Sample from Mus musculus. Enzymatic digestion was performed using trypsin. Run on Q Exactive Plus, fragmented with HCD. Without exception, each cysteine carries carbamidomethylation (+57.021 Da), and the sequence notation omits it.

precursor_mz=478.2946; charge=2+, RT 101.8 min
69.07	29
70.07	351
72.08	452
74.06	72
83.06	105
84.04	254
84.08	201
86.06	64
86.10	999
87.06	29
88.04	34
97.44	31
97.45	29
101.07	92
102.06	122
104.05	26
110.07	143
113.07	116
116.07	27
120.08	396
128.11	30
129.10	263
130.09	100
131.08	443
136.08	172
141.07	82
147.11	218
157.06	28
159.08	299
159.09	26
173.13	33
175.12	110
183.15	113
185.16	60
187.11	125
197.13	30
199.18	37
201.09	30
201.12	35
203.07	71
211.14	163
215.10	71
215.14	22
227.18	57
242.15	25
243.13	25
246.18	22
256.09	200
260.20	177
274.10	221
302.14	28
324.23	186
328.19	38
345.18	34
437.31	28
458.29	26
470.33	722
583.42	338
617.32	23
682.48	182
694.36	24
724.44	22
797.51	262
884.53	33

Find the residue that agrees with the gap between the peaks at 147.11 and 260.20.
The gap amounts to 113.09; the matching residue is leucine or isoleucine (L/I) at residue mass 113.08.

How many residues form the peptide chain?
It has 9 residues.

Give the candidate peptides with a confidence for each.
ASDVLPILK
Confidence: 0.99

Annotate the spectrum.
  70.07 imm P
  72.08 imm V
  84.08 imm K-17
  86.10 imm L/I
  88.04 imm D
  129.10 y1-18
  130.09 y1-17
  131.08 a2
  141.07 b2-18
  147.11 y1
  159.08 b2
  183.15 LP-28 internal
  187.11 DV-28 internal
  199.18 IL-28 internal
  203.07 SD internal
  211.14 LP internal
  215.10 DV internal
  227.18 IL internal
  256.09 b3-18
  260.20 y2
  274.10 b3
  302.14 SDV internal
  324.23 LPI internal
  328.19 DVL internal
  437.31 LPIL internal
  470.33 y4
  583.42 y5
  682.48 y6
  797.51 y7

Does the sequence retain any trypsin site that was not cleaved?
Zero.

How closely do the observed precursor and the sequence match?
Using the theoretical m/z of 478.2948, one obtains an error of -0.4 ppm.